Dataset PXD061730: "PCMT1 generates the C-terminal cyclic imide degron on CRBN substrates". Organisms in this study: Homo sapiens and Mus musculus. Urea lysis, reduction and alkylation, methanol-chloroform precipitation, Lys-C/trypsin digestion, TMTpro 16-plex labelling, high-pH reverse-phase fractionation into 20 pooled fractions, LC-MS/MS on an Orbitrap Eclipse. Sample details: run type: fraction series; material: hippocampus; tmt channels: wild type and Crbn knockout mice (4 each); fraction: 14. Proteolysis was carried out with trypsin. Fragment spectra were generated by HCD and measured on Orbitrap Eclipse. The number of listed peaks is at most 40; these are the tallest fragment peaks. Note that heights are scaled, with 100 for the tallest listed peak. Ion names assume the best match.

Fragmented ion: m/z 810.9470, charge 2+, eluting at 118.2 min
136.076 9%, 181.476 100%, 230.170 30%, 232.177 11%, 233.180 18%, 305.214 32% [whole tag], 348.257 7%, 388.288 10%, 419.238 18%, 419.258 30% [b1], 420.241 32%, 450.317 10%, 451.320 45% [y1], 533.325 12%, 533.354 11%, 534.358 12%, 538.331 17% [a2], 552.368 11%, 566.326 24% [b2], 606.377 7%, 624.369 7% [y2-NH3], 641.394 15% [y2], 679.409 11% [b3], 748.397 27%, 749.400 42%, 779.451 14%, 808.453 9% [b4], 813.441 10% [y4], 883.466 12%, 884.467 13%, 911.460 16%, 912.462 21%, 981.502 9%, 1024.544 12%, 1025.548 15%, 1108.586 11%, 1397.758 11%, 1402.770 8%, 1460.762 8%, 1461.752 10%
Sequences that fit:
- [TMTpro]-NFLEGDW[Trp->Kynurenin]K[TMTpro] | 90%
Calculated mass: 1619.8805 Da | Mass error: -0.6 ppm | Cleavages seen: 6 of 7 | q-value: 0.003 | Order not shown by the fragments: G5-D6